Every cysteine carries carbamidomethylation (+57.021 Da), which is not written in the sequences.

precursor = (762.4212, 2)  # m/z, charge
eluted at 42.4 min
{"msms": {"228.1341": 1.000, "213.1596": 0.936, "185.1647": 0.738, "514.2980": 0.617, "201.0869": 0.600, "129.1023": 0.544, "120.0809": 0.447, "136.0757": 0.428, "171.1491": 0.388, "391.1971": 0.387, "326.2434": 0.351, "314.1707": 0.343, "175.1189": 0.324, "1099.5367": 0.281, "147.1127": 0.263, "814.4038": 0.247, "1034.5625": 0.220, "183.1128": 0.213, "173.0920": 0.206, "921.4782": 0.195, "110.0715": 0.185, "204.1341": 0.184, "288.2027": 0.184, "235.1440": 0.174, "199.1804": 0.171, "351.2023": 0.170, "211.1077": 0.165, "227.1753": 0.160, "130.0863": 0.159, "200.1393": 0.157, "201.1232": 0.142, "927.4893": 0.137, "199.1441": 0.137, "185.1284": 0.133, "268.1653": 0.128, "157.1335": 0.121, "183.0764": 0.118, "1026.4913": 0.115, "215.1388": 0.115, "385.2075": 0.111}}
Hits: {"LNYVLTNANGLFGK": "very likely"}
Mass error: +8.8 ppm | Bond coverage: 7 of 13 | Source protein: Ubiquinone biosynthesis O-methyltransferase (ubiG, B6EN42) | Position in protein: 47-60 | Taxon: Aliivibrio salmonicida | Stretches of unproven order: L1-N2, T6-L11
Peak annotations:
  228.1341 b2
  129.1023 y1-H2O
  120.0809 Imm-F
  136.0757 Imm-Y
  391.1971 b3
  147.1127 y1
  1034.5625 y10
  921.4782 y9
  204.1341 y2
  351.2023 y3
  211.1077 b2-NH3
  130.0863 y1-NH3
  200.1393 a2

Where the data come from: The sample was sourced from Aliivibrio salmonicida LFI1238. Conditions of this sample: strain: LFI1238; medium: minimal medium with 1% beta-chitin as sole carbon source; time: mid-exponential phase. The proteins were cleaved with trypsin. Acquisition details: instrument Q Exactive, fragmentation HCD.